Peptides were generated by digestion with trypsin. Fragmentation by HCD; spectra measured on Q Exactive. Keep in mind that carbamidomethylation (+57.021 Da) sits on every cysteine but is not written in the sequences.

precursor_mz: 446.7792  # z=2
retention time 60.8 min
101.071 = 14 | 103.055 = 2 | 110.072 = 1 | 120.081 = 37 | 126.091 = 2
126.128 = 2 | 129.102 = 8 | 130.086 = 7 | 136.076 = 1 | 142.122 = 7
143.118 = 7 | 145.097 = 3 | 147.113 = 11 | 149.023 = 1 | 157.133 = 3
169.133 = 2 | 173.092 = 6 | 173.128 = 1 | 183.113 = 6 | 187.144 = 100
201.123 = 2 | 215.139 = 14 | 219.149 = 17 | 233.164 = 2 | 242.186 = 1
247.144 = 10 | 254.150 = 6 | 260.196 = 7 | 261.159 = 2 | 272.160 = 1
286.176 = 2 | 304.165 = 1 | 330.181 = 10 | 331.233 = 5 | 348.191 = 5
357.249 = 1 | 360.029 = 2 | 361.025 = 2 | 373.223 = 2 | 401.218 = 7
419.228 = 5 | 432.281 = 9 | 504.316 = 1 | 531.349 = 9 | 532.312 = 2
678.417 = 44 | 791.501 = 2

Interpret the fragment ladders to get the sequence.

Precursor m/z 446.7792, charge 2+, neutral mass 891.544 Da.

y ladder as read from the C-terminus, with water plus a proton (19.018) as the base:
y1 147.113: +128.095 = K
y2 260.196: +113.083 = L/I
y3 331.233: +71.037 = A
y4 432.281: +101.048 = T
y5 531.349: +99.068 = V
y6 678.417: +147.068 = F
y7 791.501: +113.084 = L/I
Final y -> MH+: 101.05 = T

Spectrum assigned to TLFVTAIK (calc. 891.543 Da). Note that the steps do not separate L from I.

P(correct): 0.99
Fragment assignments:
| m/z | ion |
|---|---|
| 147.113 | y1 +K |
| 260.196 | y2 +I |
| 331.233 | y3 +A |
| 432.281 | y4 +T |
| 531.349 | y5 +V |
| 678.417 | y6 +F |
| 791.501 | y7 +L |
| 215.139 | b2 +TL |
| 129.102 | y1-H2O |
| 130.086 | y1-NH3 |
| 242.186 | y2-H2O |
| 187.144 | a2 |
| 145.097 | int(TA-CO) |
| 173.092 | int(TA) |
| 173.128 | int(VT-CO) |
| 183.113 | int(VT-H2O) |
| 201.123 | int(VT) |
| 219.149 | int(FV-CO) |
| 233.164 | int(LF-CO) |
| 247.144 | int(FV) |
| 254.150 | int(VTA-H2O) |
| 261.159 | int(LF) |
| 272.160 | int(VTA) |
| 286.176 | int(TAI) |
| 330.181 | int(FVT-H2O) |
| 348.191 | int(FVT) |
| 419.228 | int(FVTA) |
| 120.081 | immonium F |